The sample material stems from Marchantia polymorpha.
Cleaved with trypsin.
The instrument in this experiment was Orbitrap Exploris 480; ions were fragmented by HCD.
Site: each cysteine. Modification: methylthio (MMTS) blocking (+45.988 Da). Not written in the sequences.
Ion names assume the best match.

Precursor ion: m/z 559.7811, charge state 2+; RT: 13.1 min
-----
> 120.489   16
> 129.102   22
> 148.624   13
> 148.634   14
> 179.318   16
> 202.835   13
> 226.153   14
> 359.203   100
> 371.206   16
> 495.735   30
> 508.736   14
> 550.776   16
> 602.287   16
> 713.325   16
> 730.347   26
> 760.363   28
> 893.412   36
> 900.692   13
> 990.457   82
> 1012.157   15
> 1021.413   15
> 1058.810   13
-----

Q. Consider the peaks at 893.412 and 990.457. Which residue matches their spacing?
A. Measured gap 97.045 versus residue mass 97.053: a match to proline (P).

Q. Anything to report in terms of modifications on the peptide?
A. No, nothing to report.

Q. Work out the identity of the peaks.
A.
359.203: y3 +PSR
602.287: y5 +QD
730.347: y6 +Q
893.412: y7 +Y
990.457: y8 +P
495.735: y8^2+
226.153: b2 +KP
760.363: b6
713.325: y6-NH3
371.206: b3-H2O
550.776: precursor-H2O^2+

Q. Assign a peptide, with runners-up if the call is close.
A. KPYQQDPSR, firm, 99%